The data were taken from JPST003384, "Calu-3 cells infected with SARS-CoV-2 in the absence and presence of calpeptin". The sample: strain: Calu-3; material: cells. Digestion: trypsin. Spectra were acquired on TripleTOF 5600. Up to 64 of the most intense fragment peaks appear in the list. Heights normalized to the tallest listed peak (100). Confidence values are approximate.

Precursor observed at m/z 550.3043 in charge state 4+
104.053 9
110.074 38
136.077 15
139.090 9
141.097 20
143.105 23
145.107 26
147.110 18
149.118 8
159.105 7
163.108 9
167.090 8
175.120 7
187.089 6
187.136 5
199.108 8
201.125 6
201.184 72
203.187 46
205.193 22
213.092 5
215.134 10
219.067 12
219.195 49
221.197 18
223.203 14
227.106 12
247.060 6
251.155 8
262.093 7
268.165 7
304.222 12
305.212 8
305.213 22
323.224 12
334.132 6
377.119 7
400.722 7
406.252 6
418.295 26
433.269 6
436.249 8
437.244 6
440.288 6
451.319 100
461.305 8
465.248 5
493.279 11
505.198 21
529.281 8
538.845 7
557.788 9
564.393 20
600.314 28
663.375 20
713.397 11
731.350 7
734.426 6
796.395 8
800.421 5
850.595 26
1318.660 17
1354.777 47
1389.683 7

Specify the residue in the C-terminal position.
Lysine, written K.

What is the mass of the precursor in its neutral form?
2197.188 Da, found by subtracting 1.00728 from the m/z and multiplying the difference by 4.

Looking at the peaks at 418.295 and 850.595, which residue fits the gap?
Delta = 432.300; match: lysine (K) with an iTRAQ 8-plex tag (residue mass 432.300).

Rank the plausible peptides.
{"[iTRAQ8plex]-LK[iTRAQ8plex]PEYDIMC[Methylthio]K[iTRAQ8plex]": 0.90}

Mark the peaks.
104.053 imm(M); 136.077 imm(Y); 305.212 cleaved tag; 418.295 b1; 451.319 y1; 538.845 b4^2+; 600.314 y2; 731.350 y3; 734.426 b7^2+; 850.595 b2; 1354.777 b6

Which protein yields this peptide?
Obg-like ATPase 1 (OLA1, Q9NTK5), residues 179 to 188.

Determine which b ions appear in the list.
b1, b2, b4, b6 and b7.

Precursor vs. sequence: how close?
Calc. m/z 550.3092, error -8.9 ppm.